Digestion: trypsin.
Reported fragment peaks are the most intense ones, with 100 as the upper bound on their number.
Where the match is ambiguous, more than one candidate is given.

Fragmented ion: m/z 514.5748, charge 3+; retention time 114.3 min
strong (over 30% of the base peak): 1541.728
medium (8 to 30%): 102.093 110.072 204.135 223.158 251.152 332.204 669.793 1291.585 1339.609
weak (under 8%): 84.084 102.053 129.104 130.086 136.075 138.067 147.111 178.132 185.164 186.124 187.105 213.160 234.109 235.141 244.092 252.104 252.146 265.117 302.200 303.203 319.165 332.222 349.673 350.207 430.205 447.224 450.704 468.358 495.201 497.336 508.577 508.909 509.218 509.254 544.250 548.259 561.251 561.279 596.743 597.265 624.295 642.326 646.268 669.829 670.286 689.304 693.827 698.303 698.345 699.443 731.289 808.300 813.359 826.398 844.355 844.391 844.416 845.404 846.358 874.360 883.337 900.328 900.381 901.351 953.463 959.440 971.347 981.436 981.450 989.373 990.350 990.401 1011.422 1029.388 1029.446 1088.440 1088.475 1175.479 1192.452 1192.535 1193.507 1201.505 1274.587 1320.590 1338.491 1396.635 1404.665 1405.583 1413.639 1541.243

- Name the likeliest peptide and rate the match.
  HLVYESDHNQDGK, confident

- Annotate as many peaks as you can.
  84.08 imm K-NH3, 102.05 imm E, 110.07 imm H, 129.10 y1-H2O, 130.09 y1-NH3, 136.08 imm Y, 147.11 y1, 185.16 internal-LV-CO, 186.12 y2-H2O, 187.11 y2-NH3, 204.14 y2, 213.16 internal-LV, 223.16 a2, 244.09 internal-QD, 251.15 b2, 319.17 y3, 332.20 b3-H2O, 349.67 y6++, 350.21 b3, 430.21 y4-NH3, 447.22 y4, 450.70 y8++, 495.20 internal-DHNQ, 508.58 precursor-H2O+++, 508.91 precursor-NH3+++, 544.25 y5-NH3, 548.26 b9++, 561.25 y5, 596.74 y10++, 624.30 b5-H2O, 642.33 b5, 646.27 y11++, 669.79 b11++, 670.29 b11++ 13C, 689.30 b12-H2O++, 693.83 y12-H2O++, 698.30 y6, 813.36 y7, 826.40 b7-H2O, 844.39 b7, 883.34 y8-NH3, 900.38 y8, 953.46 a8, 981.44 b8, 1011.42 y9-H2O, 1029.45 y9, 1175.48 y10-NH3, 1192.45 y10, 1291.59 y11, 1320.59 b11-H2O, 1404.67 y12

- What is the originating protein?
  Calumenin (calu, Q6IP82), residues 272 to 284.

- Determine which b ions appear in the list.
  b2, b3, b5, b7, b8, b9 and b11.

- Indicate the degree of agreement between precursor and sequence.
  Theoretical m/z 514.5708; mass error +7.7 ppm.